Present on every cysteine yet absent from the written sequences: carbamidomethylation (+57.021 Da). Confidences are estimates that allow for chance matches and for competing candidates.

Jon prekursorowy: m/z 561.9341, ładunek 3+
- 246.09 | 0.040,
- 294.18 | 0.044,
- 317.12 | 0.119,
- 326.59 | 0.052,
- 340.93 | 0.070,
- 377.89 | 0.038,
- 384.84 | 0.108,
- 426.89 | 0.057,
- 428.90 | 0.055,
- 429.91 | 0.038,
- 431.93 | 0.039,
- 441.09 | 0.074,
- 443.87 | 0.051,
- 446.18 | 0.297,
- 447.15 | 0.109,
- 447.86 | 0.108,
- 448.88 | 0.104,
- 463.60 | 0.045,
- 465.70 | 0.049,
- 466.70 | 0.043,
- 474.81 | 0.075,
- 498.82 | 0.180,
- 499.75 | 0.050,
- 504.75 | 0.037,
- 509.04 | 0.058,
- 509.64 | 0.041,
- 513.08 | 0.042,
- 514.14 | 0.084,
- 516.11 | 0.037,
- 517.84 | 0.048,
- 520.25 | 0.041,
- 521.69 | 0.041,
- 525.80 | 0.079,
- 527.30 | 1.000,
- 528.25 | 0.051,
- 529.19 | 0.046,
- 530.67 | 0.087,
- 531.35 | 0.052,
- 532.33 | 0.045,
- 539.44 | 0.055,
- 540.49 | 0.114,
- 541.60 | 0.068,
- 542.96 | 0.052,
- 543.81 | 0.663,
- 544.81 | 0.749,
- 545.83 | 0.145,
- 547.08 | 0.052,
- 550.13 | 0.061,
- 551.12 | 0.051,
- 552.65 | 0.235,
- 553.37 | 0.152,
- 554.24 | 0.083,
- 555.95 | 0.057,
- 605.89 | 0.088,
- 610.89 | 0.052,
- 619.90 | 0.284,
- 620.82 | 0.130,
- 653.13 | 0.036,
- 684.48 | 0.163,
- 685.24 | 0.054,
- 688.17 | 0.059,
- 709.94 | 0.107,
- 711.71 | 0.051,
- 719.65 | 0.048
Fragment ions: 246.09 y2 +AR, 317.12 y3 +A, 446.18 y4 +E, 709.94 y14^2, 498.82 b10^2, 619.90 b12^2 +EL, 684.48 b13^2 +E, 447.15 y4 iso1
Interpretation: KHLGTDGGDDELEAAR [near certain]
PTMs: none
Elemental formula: C68H110N22O28
Calculated mass: 1682.7860 Da
Bond coverage: 5 of 15
Order not shown by the fragments: K1-H2, L3-D10, E11-L12, A15-R16

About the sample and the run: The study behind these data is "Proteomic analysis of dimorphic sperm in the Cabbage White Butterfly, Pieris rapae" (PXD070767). Organism of origin: Pieris rapae rapae. Sperm from ejaculatory duct separated by panning in PBS with protease inhibitor, pelleted; tryptic peptides on 50 cm PepMap C18, 240 min gradient, Orbitrap Fusion Lumos DDA positive mode, CID MS2; label-free quantification in Proteome Discoverer 2.4. Recorded for this sample: health: wild-caught adult male. The sample was digested using trypsin. Run on Orbitrap Fusion Lumos, fragmented with CID. Fragment masses are of low resolution, good to about 0.5 m/z.